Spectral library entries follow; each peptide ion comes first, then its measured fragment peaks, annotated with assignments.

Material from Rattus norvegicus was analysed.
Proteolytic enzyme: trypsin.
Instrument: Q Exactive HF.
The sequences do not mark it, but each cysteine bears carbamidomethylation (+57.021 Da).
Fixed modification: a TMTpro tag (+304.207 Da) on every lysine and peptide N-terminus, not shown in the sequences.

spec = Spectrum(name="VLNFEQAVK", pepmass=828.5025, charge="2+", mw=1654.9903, masses=np.array([110.07,120.08,175.12,179.17,230.17,232.18,233.18,305.21,323.22,348.26,376.29,388.29,404.28,440.28,450.32,451.32,517.37,538.35,548.37,550.39,579.38,603.41,614.38,621.43,631.41,646.41,731.47,732.46,749.48,778.48,779.40,860.52,878.53,907.52,924.55,978.50,1007.58,1017.55,1025.60,1035.58,1045.55,1049.56,1089.59,1091.59,1106.62,1122.61,1139.64,1177.70,1188.66,1191.66,1205.68,1223.70,1252.72,1263.69,1351.79,1423.82,1426.83,1477.84,1480.85,1494.86,1498.87,1523.86,1637.97,1656.00]), heights=np.array([6,3,1,1,10,4,7,13,3,2,13,3,31,1,2,32,15,2,2,15,1,2,1,15,17,2,1,4,16,12,1,2,13,19,2,1,4,2,9,20,3,2,1,3,23,2,11,2,1,1,17,2,14,3,4,4,4,7,9,54,61,2,11,100]), ion=["","immonium F","","","","","","whole tag","","","a_1","","b_1","","","y_1","b_2","","","y_2","","a_3","b_3-17","y_3","b_3","","y_4-18","y_4-17","y_4","b_4","","y_5-18","y_5","b_5","","","y_6-18","","y_6","b_6","","","b_7-17","","b_7","y_7-17","y_7","a_8","b_8-17","","b_8","","y_8","","","","","","","","","","","precursor"])
How sure: secure, 99%

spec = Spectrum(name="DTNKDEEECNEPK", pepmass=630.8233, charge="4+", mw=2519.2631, masses=np.array([110.07,120.08,175.12,226.08,230.17,233.18,241.08,244.09,245.08,259.09,275.08,305.21,323.23,388.29,404.12,420.24,442.27,451.32,521.29,546.26,547.37,548.37,570.33,618.35,641.37,659.41,679.43,809.51,1021.52,1025.54,1030.65,1067.63,1085.67,1098.59,1103.70,1131.69,1150.56,1161.59,1182.66,1228.79,1241.79,1242.70,1259.72,1259.82,1279.61,1283.62,1283.71,1311.70,1411.75,1412.66,1422.73,1440.75,1541.79,1551.78,1568.79,1637.81,1664.88,1667.90,1700.82,1728.82,1731.90,1825.02,1842.86,1971.90]), heights=np.array([5,2,3,3,4,2,2,2,2,1,2,5,4,4,2,3,1,14,2,1,4,51,2,1,2,3,1,1,2,2,3,12,3,2,43,2,2,1,21,1,2,2,12,100,2,1,3,18,4,2,2,20,5,3,19,4,2,3,5,5,2,5,5,5]), ion=["","","","","","","","","","","","whole tag","","","internal-ECN","b_1","","y_1","b_2","","","y_2","","","","y_3-18","","","","","","b_4","","","","","","","b_5","","","","","","","","a_6","b_6","","","b_7-18","b_7","","b_8-18","","","","","","","","","",""])
How sure: secure, 99%